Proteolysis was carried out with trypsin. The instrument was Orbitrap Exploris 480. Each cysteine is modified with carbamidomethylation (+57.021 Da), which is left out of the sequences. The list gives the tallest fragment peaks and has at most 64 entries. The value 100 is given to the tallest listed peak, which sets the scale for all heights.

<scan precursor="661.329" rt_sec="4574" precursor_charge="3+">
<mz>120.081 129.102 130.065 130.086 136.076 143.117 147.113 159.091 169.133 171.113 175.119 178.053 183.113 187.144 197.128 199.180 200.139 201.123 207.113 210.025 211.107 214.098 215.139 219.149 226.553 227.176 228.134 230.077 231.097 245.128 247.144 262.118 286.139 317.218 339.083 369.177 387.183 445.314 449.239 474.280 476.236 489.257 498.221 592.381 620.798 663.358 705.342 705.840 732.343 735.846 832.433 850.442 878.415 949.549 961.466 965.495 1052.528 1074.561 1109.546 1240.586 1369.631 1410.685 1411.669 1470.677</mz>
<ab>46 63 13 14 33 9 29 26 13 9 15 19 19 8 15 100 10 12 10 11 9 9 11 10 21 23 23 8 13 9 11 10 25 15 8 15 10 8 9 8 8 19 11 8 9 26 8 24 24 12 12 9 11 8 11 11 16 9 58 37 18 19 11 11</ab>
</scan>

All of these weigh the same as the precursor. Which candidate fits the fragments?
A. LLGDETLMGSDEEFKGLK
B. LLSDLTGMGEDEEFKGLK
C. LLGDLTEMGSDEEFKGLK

C, that is, LLGDLTEMGSDEEFKGLK. Compare the matched b and y ions: 11 for A, 7 for B and 14 for C.

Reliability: almost certain, 99%
What each peak is:
| m/z | ion |
|---|---|
| 120.081 | F immonium |
| 129.102 | y1-H2O |
| 130.086 | y1-NH3 |
| 147.113 | y1 |
| 199.180 | a2 |
| 227.176 | b2 |
| 286.139 | LGD internal |
| 317.218 | y3 |
| 445.314 | y4 |
| 592.381 | y5 |
| 620.798 | y11²⁺ |
| 735.846 | y13²⁺ |
| 878.415 | y16²⁺ |
| 965.495 | y8 |
| 1052.528 | y9 |
| 1109.546 | y10 |
| 1240.586 | y11 |
| 1369.631 | y12 |
| 1470.677 | y13 |